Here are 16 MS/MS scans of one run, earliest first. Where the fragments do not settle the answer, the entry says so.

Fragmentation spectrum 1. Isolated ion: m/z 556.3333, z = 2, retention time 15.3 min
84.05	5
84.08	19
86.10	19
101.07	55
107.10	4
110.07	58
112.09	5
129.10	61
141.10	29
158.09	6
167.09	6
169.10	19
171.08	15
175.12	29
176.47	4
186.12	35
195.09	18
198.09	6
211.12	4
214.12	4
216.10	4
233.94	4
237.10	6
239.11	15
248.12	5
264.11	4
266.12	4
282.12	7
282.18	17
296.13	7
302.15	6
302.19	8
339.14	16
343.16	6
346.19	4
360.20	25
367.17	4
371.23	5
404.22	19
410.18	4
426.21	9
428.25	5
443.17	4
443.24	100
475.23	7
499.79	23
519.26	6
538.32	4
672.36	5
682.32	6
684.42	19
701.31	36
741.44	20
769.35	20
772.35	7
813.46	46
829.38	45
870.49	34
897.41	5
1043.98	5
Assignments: y1 at 175.12, y4 at 346.19, y5 at 443.24, y7 at 684.42, y8 at 813.46, y9++ at 499.79, b3 at 428.25, y1-NH3 at 158.09, y5-NH3 at 426.21, b2-NH3 at 282.18, EKL internal at 371.23, imm. E-H2O at 84.05, imm. K-NH3 at 84.08, imm. L/I at 86.10, imm. R-NH3 at 112.09
Match: IK(+57.02)EKLPGGGR 65%; alternatively (+57.02)-IKEKLPGGGR 10%

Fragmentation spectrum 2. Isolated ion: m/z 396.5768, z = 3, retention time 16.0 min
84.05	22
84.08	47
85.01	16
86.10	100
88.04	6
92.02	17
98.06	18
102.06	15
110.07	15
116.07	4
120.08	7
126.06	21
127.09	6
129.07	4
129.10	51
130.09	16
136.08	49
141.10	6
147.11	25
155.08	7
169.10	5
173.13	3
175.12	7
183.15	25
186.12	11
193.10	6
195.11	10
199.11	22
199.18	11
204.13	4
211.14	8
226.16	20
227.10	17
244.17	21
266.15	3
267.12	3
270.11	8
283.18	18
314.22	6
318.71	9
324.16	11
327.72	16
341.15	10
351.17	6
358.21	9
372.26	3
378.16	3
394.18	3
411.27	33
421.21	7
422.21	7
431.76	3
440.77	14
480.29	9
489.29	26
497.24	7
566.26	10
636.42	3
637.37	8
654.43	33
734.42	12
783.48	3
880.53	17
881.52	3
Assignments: y1 at 147.11, y2 at 244.17, y3 at 372.26, y5 at 654.43, y5++ at 327.72, y6 at 783.48, y7 at 880.53, y7++ at 440.77, y8++ at 489.29, b2 at 211.14, y1-H2O at 129.10, y1-NH3 at 130.09, y2-H2O at 226.16, y7-H2O++ at 431.76, y8-H2O++ at 480.29, a2 at 183.15, PPE internal at 324.16, PK(+57.02)K internal at 411.27, PPPE internal at 421.21, PEPK(+57.02)K internal at 637.37, PPEPK(+57.02)K internal at 734.42, imm. E-H2O at 84.05, imm. K-NH3 at 84.08, imm. L/I at 86.10, imm. E at 102.06
Match: LPPPEPK(+57.02)KPK 65%; alternatively LPPPEPKK(+57.02)PK 10%

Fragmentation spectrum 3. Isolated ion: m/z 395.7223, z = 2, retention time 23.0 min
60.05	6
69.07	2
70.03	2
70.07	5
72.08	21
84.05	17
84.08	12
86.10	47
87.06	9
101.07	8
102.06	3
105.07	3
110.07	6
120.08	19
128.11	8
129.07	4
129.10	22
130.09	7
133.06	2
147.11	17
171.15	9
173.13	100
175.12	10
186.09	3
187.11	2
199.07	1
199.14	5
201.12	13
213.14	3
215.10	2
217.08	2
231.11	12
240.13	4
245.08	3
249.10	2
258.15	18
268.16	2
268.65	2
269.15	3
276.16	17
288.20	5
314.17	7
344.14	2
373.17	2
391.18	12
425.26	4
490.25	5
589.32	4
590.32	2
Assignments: y1 at 147.11, y2 at 276.16, y3 at 391.18, y4 at 490.25, y5 at 589.32, b2 at 201.12, y1-H2O at 129.10, y1-NH3 at 130.09, y2-H2O at 258.15, y3-H2O at 373.17, a1 at 60.05, a2 at 173.13, VV-CO internal at 171.15, VD-CO internal at 187.11, VV internal at 199.14, VD internal at 215.10, DE-CO internal at 217.08, DE internal at 245.08, VVD internal at 314.17, VDE internal at 344.14, imm. V at 72.08, imm. E-H2O at 84.05, imm. K-NH3 at 84.08, imm. L/I at 86.10, imm. E at 102.06
Match: SIVVDEK with an M+1 precursor 99%
Matched intensity: 75%

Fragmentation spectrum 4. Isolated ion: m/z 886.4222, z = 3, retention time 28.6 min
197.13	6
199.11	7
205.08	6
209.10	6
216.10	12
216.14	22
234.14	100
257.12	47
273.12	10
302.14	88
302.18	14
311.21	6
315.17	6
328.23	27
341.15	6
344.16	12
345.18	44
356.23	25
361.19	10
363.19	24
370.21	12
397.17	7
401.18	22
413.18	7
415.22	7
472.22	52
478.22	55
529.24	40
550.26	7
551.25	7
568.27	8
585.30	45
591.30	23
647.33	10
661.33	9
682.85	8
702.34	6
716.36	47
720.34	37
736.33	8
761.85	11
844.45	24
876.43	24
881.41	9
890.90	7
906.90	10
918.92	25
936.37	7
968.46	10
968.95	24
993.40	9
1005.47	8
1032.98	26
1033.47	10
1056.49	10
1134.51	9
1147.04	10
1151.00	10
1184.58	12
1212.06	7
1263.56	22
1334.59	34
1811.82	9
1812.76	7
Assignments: y2 at 234.14, y3 at 363.19, y4 at 478.22, y5 at 591.30, y6 at 720.34, y8 at 876.43, y9 at 1005.47, y10 at 1134.51, y11 at 1263.56, y12 at 1334.59, y13++ at 736.33, y17 at 1811.82, b4 at 356.23, b8 at 716.36, b9 at 844.45, b13 at 1184.58, b14++ at 661.33, b19++ at 918.92, b20++ at 968.46, b21++ at 1032.98, b23++ at 1147.04, y2-H2O at 216.14, y3-H2O at 345.18, y6-H2O at 702.34, b18-H2O++ at 881.41, a4 at 328.23, HA internal at 209.10, GGLS internal at 315.17, PGGE internal at 341.15
Match: KGGLSTGDKPGGEHAEEEGVEIDESK with an M+2 precursor 99%
Matched intensity: 54%

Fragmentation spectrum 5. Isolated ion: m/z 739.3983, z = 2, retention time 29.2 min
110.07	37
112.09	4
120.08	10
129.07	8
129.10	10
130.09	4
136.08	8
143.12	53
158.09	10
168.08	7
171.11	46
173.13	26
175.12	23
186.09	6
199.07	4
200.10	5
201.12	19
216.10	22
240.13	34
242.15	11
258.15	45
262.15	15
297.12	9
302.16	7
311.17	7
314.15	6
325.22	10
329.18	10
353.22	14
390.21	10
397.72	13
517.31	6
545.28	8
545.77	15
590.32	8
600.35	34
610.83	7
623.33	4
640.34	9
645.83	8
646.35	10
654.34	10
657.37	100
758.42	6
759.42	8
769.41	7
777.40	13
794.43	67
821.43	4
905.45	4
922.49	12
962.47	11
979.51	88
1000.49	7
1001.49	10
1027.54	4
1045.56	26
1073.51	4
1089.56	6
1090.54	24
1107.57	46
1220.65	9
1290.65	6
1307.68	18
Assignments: y1 at 175.12, y2 at 262.15, y3 at 390.21, y5 at 600.35, y6 at 657.37, y7 at 794.43, y7++ at 397.72, y8 at 922.49, y9 at 979.51, y10 at 1107.57, y11 at 1220.65, y11++ at 610.83, y12 at 1307.68, y12++ at 654.34, b2 at 171.11, b3 at 258.15, b8 at 821.43, y1-NH3 at 158.09, y6-NH3 at 640.34, y7-NH3 at 777.40, y10-H2O at 1089.56, y10-NH3 at 1090.54, y10-H2O++ at 545.28, y10-NH3++ at 545.77, y12-NH3 at 1290.65, y12-NH3++ at 645.83, b3-H2O at 240.13, b4-H2O at 353.22, a2 at 143.12, SL-CO internal at 173.13, QG internal at 186.09, SL internal at 201.12, QS internal at 216.10, LQ internal at 242.15, SLQ-H2O internal at 311.17, QGQ internal at 314.15, SLQ internal at 329.18, imm. H at 110.07, imm. R-NH3 at 112.09
Match: AVSLQGQHGPLQSR 75%

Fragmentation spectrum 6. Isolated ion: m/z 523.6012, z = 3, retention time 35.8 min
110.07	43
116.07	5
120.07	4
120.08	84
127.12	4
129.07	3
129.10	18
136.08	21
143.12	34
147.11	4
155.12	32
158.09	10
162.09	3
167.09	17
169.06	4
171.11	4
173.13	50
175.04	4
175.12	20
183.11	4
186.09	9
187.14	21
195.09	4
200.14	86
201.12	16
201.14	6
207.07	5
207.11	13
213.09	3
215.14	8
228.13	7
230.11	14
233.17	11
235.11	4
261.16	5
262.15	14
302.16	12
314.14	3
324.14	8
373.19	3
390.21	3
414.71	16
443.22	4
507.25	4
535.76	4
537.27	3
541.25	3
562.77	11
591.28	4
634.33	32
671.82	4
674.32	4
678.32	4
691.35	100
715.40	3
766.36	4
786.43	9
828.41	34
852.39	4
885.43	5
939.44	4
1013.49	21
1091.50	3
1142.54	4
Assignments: y1 at 175.12, y2 at 262.15, y3 at 390.21, y4 at 537.27, y5 at 634.33, y6 at 691.35, y7 at 828.41, y7++ at 414.71, y9 at 1013.49, y9++ at 507.25, b1 at 129.07, b2 at 228.13, y1-NH3 at 158.09, y3-NH3 at 373.19, y6-NH3 at 674.32, y8-NH3 at 939.44, y10-NH3++ at 562.77, a2 at 200.14, HG-CO internal at 167.09, SL-CO internal at 173.13, SL-H2O internal at 183.11, QG internal at 186.09, HG internal at 195.09, SL internal at 201.12, imm. H at 110.07, imm. F at 120.08, a2 13C at 201.14
Match: (+57.02)-AVSLQGQHGPFQSR 70%

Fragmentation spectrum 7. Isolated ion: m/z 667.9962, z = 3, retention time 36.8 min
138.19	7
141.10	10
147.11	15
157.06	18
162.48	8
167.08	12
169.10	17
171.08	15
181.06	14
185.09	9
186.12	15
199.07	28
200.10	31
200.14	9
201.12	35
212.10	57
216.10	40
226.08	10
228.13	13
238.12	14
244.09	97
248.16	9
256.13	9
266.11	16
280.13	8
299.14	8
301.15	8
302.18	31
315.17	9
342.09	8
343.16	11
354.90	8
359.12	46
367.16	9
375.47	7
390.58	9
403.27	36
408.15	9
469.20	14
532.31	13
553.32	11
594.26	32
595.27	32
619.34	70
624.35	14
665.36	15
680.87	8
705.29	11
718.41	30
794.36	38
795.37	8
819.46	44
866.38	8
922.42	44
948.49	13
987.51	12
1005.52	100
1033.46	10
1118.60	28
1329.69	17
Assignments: y1 at 147.11, y3 at 403.27, y4 at 532.31, y5 at 619.34, y6 at 718.41, y7 at 819.46, y9 at 1005.52, y10 at 1118.60, y12++ at 665.36, b2 at 244.09, b3 at 359.12, y2-H2O at 200.14, y2-NH3 at 201.12, y9-H2O at 987.51, b2-H2O at 226.08, b3-NH3 at 342.09, a2 at 216.10, SP-H2O internal at 167.08, SP internal at 185.09, PN internal at 212.10, IN internal at 228.13, NSP internal at 299.14, EK(+57.02) internal at 315.17, DIN internal at 343.16
Match: NEDINSPNLGETVSEK(+57.02)AK 65%; alternatively NEDINSPNLGETVSE(+57.02)KAK 5%

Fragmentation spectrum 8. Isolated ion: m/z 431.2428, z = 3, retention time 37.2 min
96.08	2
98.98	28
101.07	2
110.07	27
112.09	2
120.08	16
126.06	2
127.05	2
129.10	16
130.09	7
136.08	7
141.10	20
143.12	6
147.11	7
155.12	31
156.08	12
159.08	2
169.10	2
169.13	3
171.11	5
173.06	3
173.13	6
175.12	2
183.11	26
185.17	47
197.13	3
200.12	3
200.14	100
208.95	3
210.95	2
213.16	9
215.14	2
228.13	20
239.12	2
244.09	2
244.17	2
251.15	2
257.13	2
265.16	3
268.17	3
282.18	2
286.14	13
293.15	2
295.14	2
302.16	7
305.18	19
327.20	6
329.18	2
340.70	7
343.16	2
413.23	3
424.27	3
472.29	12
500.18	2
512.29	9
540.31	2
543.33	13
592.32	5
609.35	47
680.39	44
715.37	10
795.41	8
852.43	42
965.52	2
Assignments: y1 at 156.08, y2 at 257.13, y3 at 413.23, y4 at 512.29, y5 at 609.35, y5++ at 305.18, y6 at 680.39, y6++ at 340.70, y7 at 795.41, y8 at 852.43, y9 at 965.52, b2 at 228.13, b3 at 327.20, y2-H2O at 239.12, y5-NH3 at 592.32, a2 at 200.14, AP-CO internal at 141.10, IG-CO internal at 143.12, AP internal at 169.10, PV-CO internal at 169.13, IG internal at 171.11, GD internal at 173.06, IV-CO internal at 185.17, PV internal at 197.13, IV internal at 213.16, GDA internal at 244.09, APV internal at 268.17, IGD internal at 286.14, APVR internal at 424.27, imm. H at 110.07, imm. R-NH3 at 112.09
Match: NIVIGDAPVRTH 99%
Mass error: +1.7 ppm
Matched intensity: 67%

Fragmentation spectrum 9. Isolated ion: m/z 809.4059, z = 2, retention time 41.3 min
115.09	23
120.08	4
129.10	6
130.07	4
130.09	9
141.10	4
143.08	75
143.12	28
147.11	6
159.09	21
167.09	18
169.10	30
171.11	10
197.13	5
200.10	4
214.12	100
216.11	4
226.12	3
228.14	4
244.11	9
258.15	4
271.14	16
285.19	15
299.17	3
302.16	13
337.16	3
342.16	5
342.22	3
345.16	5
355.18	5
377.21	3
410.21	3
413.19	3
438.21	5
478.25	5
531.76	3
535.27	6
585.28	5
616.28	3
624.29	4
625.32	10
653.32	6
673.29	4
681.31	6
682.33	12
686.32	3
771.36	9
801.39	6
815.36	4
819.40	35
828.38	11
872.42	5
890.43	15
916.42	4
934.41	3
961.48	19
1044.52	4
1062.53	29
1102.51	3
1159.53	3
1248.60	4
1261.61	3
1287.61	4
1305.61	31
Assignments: y1 at 147.11, y3 at 377.21, y4 at 478.25, y5 at 625.32, y6 at 819.40, y7 at 890.43, y8 at 961.48, y9 at 1062.53, y9++ at 531.76, y10 at 1248.60, y11 at 1305.61, y11++ at 653.32, b2 at 143.08, b3 at 214.12, y1-H2O at 129.10, y1-NH3 at 130.09, y2-H2O at 258.15, y6-H2O at 801.39, y7-H2O at 872.42, y9-H2O at 1044.52, y10-NH3++ at 616.28, y11-H2O at 1287.61, a2 at 115.09, AV-CO internal at 143.12, AV internal at 171.11, GW-CO internal at 216.11, AVG internal at 228.14, GW internal at 244.11, AAVG internal at 299.17, AAH(+57.02) internal at 337.16, H(+57.02)F internal at 342.16, GWT internal at 345.16, AH(+57.02)F internal at 413.19, TAAH(+57.02) internal at 438.21, imm. F at 120.08, imm. W at 159.09
Match: AAAVGWTAAH(+57.02)FTTEK 75%

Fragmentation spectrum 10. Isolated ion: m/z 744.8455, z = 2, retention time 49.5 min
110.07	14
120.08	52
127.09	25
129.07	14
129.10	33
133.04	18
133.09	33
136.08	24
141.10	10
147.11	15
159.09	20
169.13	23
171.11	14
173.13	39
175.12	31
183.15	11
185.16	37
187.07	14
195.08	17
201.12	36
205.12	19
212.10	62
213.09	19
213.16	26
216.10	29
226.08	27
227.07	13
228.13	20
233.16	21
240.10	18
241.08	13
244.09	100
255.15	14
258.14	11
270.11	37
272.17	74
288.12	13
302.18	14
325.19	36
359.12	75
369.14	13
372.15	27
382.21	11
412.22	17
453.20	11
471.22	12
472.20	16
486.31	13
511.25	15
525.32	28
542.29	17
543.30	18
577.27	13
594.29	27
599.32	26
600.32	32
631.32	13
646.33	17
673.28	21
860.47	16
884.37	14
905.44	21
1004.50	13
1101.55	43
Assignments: y2 at 205.12, b2 at 244.09, b3 at 359.12, b4 at 472.20, b6 at 673.28, b8 at 884.37, b2-H2O at 226.08, b2-NH3 at 227.07, a2 at 216.10
Match: NEDINSPNLGETVS 75%

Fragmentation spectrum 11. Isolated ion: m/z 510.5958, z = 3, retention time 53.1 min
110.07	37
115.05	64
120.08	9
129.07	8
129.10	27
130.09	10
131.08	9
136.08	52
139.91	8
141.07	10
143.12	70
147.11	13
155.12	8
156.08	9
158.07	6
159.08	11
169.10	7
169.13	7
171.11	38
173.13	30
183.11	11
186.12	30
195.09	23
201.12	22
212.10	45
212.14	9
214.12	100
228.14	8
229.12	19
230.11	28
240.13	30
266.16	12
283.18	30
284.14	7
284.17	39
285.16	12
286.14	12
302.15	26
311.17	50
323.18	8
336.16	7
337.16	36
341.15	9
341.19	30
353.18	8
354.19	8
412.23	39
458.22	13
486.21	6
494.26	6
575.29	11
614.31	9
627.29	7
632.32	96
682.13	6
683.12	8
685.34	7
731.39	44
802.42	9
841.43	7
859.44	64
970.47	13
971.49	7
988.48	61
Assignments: y1 at 147.11, y2 at 284.17, y3 at 341.19, y4 at 412.23, y5 at 575.29, y6 at 632.32, y7 at 731.39, y8 at 802.42, y9 at 859.44, y10 at 988.48, b1 at 115.05, b2 at 214.12, b3 at 285.16, y1-H2O at 129.10, y1-NH3 at 130.09, y2-H2O at 266.16, y3-H2O at 323.18, y10-H2O at 970.47, y13-H2O++ at 614.31, a2 at 186.12, AG internal at 129.07, GT-CO internal at 131.08, GT-H2O internal at 141.07, VA-CO internal at 143.12, GT internal at 159.08, VA internal at 171.11, TV-CO internal at 173.13, TV-H2O internal at 183.11, GH internal at 195.09, TV internal at 201.12, AGT-H2O internal at 212.10, VAG internal at 228.14, VE internal at 229.12, AGT internal at 230.11, VEG internal at 286.14, imm. H at 110.07, imm. Y at 136.08
Match: (+43.01)-AVAGTVEGAVGYAGHK 85%
Mass error: +1.4 ppm
Matched intensity: 77%

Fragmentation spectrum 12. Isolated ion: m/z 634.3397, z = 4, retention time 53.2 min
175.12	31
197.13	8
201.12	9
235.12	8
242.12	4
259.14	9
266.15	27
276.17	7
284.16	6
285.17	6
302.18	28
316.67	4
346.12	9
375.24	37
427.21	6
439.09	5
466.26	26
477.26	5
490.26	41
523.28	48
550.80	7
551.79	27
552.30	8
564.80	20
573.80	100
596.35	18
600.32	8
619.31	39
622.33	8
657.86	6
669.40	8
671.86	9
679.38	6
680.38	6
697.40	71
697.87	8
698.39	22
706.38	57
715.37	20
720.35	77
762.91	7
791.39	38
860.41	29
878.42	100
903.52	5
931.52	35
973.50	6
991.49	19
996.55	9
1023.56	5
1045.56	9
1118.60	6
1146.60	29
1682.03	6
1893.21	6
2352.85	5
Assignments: y1 at 175.12, y2 at 276.17, y3 at 375.24, y4 at 490.26, y5 at 619.31, y6 at 720.35, y7 at 791.39, y8 at 878.42, y9 at 991.49, b3 at 285.17, b6 at 596.35, b7 at 697.40, b9 at 931.52, b9++ at 466.26, b10 at 1045.56, b10++ at 523.28, b11 at 1146.60, b11++ at 573.80, b12++ at 622.33, b13++ at 671.86, b14+++ at 477.26, y2-NH3 at 259.14, y8-H2O at 860.41, y9-H2O at 973.50, b7-H2O at 679.38, b11-H2O++ at 564.80, b14-H2O++ at 706.38, b15-H2O++ at 762.91, a7 at 669.40, a9 at 903.52, a11 at 1118.60, PV internal at 197.13, SL internal at 201.12, PH internal at 235.12, PVS-H2O internal at 266.15, PVS internal at 284.16, TED internal at 346.12, b7-H2O 13C at 680.38
Match: RGAPTLTPHNTPVSLLSATEDVTR with an M+1 precursor 99%
Matched intensity: 84%

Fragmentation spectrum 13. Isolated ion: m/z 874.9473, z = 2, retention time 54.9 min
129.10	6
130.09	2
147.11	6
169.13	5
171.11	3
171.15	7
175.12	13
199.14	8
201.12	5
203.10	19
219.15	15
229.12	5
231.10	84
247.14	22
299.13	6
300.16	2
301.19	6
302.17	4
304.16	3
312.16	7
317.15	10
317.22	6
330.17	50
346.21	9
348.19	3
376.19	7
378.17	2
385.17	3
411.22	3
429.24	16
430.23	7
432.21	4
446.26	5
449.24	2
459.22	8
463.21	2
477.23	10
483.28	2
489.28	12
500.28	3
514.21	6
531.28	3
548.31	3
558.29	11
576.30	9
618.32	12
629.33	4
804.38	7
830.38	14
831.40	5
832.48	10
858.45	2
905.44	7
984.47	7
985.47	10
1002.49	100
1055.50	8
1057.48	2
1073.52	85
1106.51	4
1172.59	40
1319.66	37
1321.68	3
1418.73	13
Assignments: y1 at 175.12, y3 at 376.19, y4 at 489.28, y5 at 618.32, y7 at 804.38, y8 at 905.44, y9 at 1002.49, y10 at 1073.52, y11 at 1172.59, y12 at 1319.66, y13 at 1418.73, b2 at 231.10, b3 at 330.17, b4 at 429.24, b5 at 576.30, y9-H2O at 984.47, y9-NH3 at 985.47, b3-H2O at 312.16, b4-H2O at 411.22, b5-H2O at 558.29, a2 at 203.10, VA internal at 171.11, VV-CO internal at 171.15, VV internal at 199.14, IS internal at 201.12, VF-CO internal at 219.15, EV internal at 229.12, VF internal at 247.14, VVF internal at 346.21, PTGE internal at 385.17, PTGEE internal at 514.21
Match: TEVVFVAPTGEEISNR with an M+1 precursor 99%
Matched intensity: 79%

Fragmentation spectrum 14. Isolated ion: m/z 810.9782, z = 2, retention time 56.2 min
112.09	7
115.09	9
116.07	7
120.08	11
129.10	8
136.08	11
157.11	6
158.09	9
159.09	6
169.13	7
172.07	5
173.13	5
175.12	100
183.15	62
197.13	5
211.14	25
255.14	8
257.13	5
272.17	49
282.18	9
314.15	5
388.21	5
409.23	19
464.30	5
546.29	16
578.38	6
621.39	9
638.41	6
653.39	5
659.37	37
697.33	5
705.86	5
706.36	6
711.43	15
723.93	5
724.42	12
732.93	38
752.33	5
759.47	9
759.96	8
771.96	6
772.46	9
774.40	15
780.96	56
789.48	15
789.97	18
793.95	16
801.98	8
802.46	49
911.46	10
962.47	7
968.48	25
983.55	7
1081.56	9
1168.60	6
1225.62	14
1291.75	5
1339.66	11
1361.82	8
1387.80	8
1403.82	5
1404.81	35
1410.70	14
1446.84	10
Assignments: y1 at 175.12, y5 at 638.41, b2 at 257.13, b3 at 314.15, b9 at 983.55, b13 at 1446.84, b13++ at 723.93, y1-H2O at 157.11, y1-NH3 at 158.09, y5-NH3 at 621.39, b7-NH3 at 697.33, a1 at 115.09, prec-H2O++ at 801.98, prec-NH3++ at 802.46, IRPP internal at 464.30, imm. R-NH3 at 112.09, imm. F at 120.08
Match: (+43.01)-VNGPFGVIRPPLRR 30%

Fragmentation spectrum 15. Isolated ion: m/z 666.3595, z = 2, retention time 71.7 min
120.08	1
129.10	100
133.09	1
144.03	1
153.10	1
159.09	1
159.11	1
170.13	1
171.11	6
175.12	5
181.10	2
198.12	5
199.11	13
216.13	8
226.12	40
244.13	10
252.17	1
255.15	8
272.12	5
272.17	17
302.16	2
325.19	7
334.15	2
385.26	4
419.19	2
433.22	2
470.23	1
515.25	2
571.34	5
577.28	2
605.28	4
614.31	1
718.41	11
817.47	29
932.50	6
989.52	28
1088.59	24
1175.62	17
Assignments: y1 at 175.12, y2 at 272.17, y3 at 385.26, y4 at 571.34, y5 at 718.41, y6 at 817.47, y7 at 932.50, y8 at 989.52, y9 at 1088.59, y10 at 1175.62, b2 at 244.13, b5 at 515.25, b6 at 614.31, y2-NH3 at 255.15, b2-H2O at 226.12, b3-H2O at 325.19, a1 at 129.10, a2 at 216.13, VGD internal at 272.12, FW internal at 334.15, GDVF internal at 419.19, VFW internal at 433.22, imm. F at 120.08, imm. W at 159.09
Match: (+57.02)-VSVGDVFWIPR 90%
Mass error: +0.8 ppm
Matched intensity: 89%

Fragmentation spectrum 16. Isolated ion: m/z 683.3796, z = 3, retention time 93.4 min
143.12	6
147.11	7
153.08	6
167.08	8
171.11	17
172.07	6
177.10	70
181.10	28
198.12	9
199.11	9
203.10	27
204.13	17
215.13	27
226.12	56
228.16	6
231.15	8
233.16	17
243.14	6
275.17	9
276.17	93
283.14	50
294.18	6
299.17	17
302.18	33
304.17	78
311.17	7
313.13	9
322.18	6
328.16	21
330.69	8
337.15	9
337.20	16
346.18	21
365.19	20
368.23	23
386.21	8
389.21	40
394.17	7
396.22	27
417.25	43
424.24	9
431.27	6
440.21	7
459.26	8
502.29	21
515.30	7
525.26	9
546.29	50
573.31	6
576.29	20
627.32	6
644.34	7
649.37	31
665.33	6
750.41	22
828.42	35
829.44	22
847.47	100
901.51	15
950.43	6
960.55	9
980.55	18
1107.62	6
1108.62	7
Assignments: y1 at 147.11, y2 at 204.13, y3 at 275.17, y4 at 389.21, y5 at 502.29, y6 at 649.37, y7 at 750.41, y8 at 847.47, y8++ at 424.24, y9 at 960.55, y10 at 1107.62, b2 at 304.17, b3 at 417.25, b4 at 546.29, b7 at 828.42, y5-NH3++ at 243.14, a1 at 177.10, a2 at 276.17, GL-CO internal at 143.12, GL internal at 171.11, PT-H2O internal at 181.10, PQ-CO internal at 198.12, PT internal at 199.11, PQ internal at 226.12, PQG internal at 283.14, QGL internal at 299.17, PTF-H2O internal at 328.16, PTF internal at 346.18, PQGL internal at 396.22, GLFL internal at 431.27, FLPT internal at 459.26, PTFLN internal at 573.31, PTFLNA internal at 644.34, y10 13C at 1108.62
Match: (+57.02)-FVIEPQGLFLPTFLNAGK 75%

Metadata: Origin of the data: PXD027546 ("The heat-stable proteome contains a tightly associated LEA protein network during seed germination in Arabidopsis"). The biological source of the sample is Arabidopsis thaliana. The study follows Arabidopsis seed germination over 72 hours, from dry seed through 24, 36, 48, 60 and 72 hours after imbibition. It focuses on the heat-stable proteome, including late embryogenesis abundant proteins, alongside primary metabolites. Three biological replicates per time point were used for proteomics. The sample: strain: Col-0; genotype: wild type; extract: heat-stable protein fraction. Protease used: trypsin. For these measurements the instrument was Q Exactive HF and fragmentation was done by HCD.